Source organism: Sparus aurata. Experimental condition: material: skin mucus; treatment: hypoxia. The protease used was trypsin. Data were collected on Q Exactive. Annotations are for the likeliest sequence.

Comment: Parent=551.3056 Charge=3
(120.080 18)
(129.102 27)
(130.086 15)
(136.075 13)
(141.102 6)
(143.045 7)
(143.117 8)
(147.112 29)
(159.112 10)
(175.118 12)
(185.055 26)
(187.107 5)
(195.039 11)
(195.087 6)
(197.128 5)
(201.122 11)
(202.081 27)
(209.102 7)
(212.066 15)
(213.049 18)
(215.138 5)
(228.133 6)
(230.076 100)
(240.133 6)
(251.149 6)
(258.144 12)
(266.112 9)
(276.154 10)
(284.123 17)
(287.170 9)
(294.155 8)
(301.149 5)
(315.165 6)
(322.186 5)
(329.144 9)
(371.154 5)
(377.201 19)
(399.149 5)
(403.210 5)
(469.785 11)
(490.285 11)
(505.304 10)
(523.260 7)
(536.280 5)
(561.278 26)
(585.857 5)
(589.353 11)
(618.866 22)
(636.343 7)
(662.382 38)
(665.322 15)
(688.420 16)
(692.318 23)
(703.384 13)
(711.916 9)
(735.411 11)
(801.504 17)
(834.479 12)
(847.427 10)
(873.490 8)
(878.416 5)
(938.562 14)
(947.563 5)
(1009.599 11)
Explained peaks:
147.112 → y1 +K
276.154 → y2 +E
377.201 → y3 +T
490.285 → y4 +I
589.353 → y5 +V
688.420 → y6 +V
801.504 → y7 +L
938.562 → y8 +H
469.785 → y8++
1009.599 → y9 +A
505.304 → y9++
618.866 → y12++ +GGI
662.382 → y13++ +S
711.916 → y14++ +V
230.076 → b2 +DN
329.144 → b3 +V
129.102 → y1-H2O
130.086 → y1-NH3
258.144 → y2-H2O
212.066 → b2-H2O
213.049 → b2-NH3
399.149 → b4-NH3
202.081 → a2
301.149 → a3
159.112 → internal VS-CO
187.107 → internal VS
197.128 → internal IT-H2O
209.102 → internal AH
215.138 → internal IT
228.133 → internal GGI
251.149 → internal HL
315.165 → internal SGGI
322.186 → internal IAH
Interpretation: DNVSGGIAHLVVITEK (99%)
PTMs: none
Formula: C72H122N20O24
Calculated mass: 1650.8941 Da
Share of listed intensity explained: 61%
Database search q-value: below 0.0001
From protein: proteasome endopeptidase complex (psmb12, A0A671XE38)
Taxon: Sparus aurata
Measured neutral mass: 1650.895 Da